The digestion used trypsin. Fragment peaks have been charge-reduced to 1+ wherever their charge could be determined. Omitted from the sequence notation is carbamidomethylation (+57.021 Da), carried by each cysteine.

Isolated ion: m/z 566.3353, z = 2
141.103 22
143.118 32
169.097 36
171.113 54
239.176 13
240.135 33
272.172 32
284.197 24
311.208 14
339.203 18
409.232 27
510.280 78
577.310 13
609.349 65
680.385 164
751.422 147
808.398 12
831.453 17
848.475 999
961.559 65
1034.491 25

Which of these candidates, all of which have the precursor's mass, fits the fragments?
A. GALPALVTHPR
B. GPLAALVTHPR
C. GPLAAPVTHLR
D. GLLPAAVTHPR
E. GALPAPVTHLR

Choose D, GLLPAAVTHPR. Per candidate, the matched b and y ions number 5 for A, 5 for B, 1 for C, 10 for D and 1 for E.

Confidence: high
Peak assignments:
y8: 848.475
y6: 680.385
y7: 751.422
y4: 510.280
y9: 961.559
y5: 609.349
b2: 171.113
int PA: 169.097
int PAA: 240.135
a2: 143.118
y2: 272.172
y3: 409.232
b3: 284.197
int PA-CO: 141.103
int PAAV: 339.203
y8-NH3: 831.453
int PAAVTH: 577.310